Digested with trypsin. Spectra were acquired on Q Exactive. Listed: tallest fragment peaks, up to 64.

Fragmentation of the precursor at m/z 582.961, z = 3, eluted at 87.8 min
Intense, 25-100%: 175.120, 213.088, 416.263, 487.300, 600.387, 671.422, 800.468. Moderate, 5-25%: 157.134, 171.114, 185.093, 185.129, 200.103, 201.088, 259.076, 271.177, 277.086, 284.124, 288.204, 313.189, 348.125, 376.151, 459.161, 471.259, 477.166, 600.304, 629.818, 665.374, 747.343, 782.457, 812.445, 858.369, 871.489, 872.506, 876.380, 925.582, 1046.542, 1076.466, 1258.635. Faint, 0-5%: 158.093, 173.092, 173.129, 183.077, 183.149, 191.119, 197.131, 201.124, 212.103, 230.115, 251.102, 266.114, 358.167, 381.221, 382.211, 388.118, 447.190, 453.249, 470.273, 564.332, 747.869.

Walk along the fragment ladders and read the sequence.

Given a precursor m/z of 582.961 and a charge of 3+, the neutral mass equals 1745.861 Da.

Start at 19.018 (water plus a proton) and follow the y series from the C-terminus:
y1 175.120: +156.102 = R
y2 288.204: +113.084 = L/I
y3 416.263: +128.059 = Q
y4 487.300: +71.037 = A
y5 600.387: +113.087 = L/I
y6 671.422: +71.035 = A
y7 800.468: +129.046 = E
Intact peptide (MH+) less the final y ion: 946.40 = an unassigned stretch

For the b series, read from the N-terminus and start from a proton (1.007):
b2 171.114: +170.107 = a gap, perhaps A + V, or G + L/I
b(n) 471.259: +300.145 = an unassigned stretch
b(n) 600.304: +129.045 = E
b(n) 747.343: +147.039 = M(+15.99)
b(n) 876.380: +129.037 = E
b(n) 1076.466: +200.086 = a gap, perhaps A + E

The complement of y 800.468 lies 71.03 from b 876.380: A

Reading, N- to C-terminus: (170.107 Da)(300.145 Da)EM(ox)EAEALAQLR (unresolved stretches are given as masses). L = Leu or Ile.

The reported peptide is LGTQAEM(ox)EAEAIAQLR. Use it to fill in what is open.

LG accounts for the 170.107 gap (calc. 170.106).
TQA accounts for the 300.145 gap (calc. 300.143).
The whole peptide comes to 1745.862 Da, against 1745.861 measured.

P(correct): 0.99
Assignments:
* 157.134 = int(AI-CO)
* 158.093 = y1-NH3
* 171.114 = b2
* 173.092 = int(AE-CO)
* 175.120 = y1
* 183.077 = int(AE-H2O)
* 185.129 = int(AI)
* 200.103 = int(QA)
* 201.088 = int(AE)
* 212.103 = int(TQ-H2O)
* 230.115 = int(TQ)
* 259.076 = int(EM(ox)-H2O)
* 271.177 = y2-NH3
* 277.086 = int(EM(ox))
* 288.204 = y2
* 313.189 = int(IAQ)
* 348.125 = int(AEM(ox))
* 382.211 = b4-H2O
* 416.263 = y3
* 453.249 = b5-H2O
* 470.273 = y4-NH3
* 471.259 = b5
* 477.166 = int(AEM(ox)E)
* 487.300 = y4
* 600.304 = b6
* 600.387 = y5
* 629.818 = y11-H2O++
* 671.422 = y6
* 747.343 = b7
* 782.457 = y7-H2O
* 800.468 = y7
* 858.369 = b8-H2O
* 876.380 = b8
* 1076.466 = b10